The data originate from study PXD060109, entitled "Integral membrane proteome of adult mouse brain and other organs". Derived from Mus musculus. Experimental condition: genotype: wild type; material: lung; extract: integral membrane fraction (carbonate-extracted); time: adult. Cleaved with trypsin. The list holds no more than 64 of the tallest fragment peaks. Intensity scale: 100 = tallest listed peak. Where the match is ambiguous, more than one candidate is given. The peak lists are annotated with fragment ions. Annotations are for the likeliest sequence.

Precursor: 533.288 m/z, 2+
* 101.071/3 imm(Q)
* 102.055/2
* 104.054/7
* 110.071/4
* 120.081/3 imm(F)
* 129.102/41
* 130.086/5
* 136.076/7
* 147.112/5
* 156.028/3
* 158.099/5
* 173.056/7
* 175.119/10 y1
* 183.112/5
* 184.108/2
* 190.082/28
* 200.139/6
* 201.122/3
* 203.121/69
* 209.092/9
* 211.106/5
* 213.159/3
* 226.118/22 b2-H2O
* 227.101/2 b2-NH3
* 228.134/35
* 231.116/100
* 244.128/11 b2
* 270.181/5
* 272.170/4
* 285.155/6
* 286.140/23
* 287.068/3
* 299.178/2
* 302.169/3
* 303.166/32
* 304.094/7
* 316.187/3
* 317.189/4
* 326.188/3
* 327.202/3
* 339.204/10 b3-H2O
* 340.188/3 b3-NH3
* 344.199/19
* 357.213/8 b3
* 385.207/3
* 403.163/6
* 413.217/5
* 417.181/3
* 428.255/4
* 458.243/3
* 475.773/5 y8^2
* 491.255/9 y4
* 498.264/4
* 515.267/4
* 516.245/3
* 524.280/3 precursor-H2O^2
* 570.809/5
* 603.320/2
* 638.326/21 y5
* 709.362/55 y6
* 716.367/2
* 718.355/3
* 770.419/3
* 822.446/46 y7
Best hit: DKLAFTQSR, confident
PTMs: none
Molecular formula: C46H76N14O15
Monoisotopic mass: 1064.5615 Da
Share of listed intensity explained: 29%
Backbone bonds with an ion: 6 of 8
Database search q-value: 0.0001
Protein: Laminin subunit alpha-4 (Lama4, P97927)
Organism: Mus musculus
Measured neutral mass: 1064.561 Da
Order taken from the database: T6-S8